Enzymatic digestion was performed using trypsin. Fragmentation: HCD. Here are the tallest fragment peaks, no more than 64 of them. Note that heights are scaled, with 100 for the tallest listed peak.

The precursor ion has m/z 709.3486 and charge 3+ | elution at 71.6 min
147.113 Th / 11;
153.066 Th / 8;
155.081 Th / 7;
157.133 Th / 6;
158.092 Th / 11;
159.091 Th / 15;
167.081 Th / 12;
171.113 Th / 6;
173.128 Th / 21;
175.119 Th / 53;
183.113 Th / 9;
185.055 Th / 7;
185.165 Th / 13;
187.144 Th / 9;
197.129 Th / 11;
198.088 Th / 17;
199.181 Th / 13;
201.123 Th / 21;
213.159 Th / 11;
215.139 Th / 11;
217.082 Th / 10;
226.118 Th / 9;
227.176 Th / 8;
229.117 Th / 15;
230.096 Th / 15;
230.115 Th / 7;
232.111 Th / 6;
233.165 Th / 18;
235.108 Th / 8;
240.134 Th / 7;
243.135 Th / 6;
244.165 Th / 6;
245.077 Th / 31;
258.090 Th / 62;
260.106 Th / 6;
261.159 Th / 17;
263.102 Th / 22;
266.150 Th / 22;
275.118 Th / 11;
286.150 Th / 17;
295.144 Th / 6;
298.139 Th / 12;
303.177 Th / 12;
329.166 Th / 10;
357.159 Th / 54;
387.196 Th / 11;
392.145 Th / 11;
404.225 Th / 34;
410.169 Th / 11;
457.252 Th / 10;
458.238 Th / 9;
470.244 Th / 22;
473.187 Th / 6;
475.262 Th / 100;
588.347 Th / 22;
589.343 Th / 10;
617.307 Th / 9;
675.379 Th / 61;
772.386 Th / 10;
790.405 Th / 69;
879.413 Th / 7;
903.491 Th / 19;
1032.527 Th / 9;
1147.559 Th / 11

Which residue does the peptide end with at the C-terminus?
It is arginine (R).

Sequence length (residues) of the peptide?
A total of 19 residues.

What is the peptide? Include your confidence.
GSAPC[Carbamidomethyl]VLFFDELDSIATQR (confidence 99%)

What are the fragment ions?
y1-NH3 (158.092) | int(SI-CO) (173.128) | y1 (175.119) | int(SI-H2O) (183.113) | int(VL-CO) (185.165) | b3-H2O (198.088) | int(SI) (201.123) | int(VL) (213.159) | int(EL-CO) (215.139) | int(DE-CO) (217.082) | int(LD) (229.117) | int(PC[Carbamidomethyl]-CO) (230.096) | int(TQ) (230.115) | int(C[Carbamidomethyl]V-CO) (232.111) | int(LF-CO) (233.165) | int(FD-CO) (235.108) | int(EL) (243.135) | int(DE) (245.077) | int(PC[Carbamidomethyl]) (258.090) | int(C[Carbamidomethyl]V) (260.106) | int(LF) (261.159) | int(FD) (263.102) | y2-NH3 (286.150) | int(FF) (295.144) | y2 (303.177) | int(PC[Carbamidomethyl]V) (357.159) | y3-NH3 (387.196) | int(FDE) (392.145) | y3 (404.225) | int(FFD) (410.169) | y4-H2O (457.252) | y4-NH3 (458.238) | int(PC[Carbamidomethyl]VL) (470.244) | int(DELD) (473.187) | y4 (475.262) | y5 (588.347) | int(PC[Carbamidomethyl]VLF) (617.307) | y6 (675.379) | y7 (790.405) | y8 (903.491) | y9 (1032.527) | y10 (1147.559)

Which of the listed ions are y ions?
y1, y2, y3, y4, y5, y6, y7, y8, y9 and y10.

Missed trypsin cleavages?
Zero missed sites.

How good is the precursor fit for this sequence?
Compared with the calculated m/z (709.3456), the error amounts to +4.2 ppm.

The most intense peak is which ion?
Peak m/z 475.262 -> y4: the last 4 residues (ATQR), charge 1+.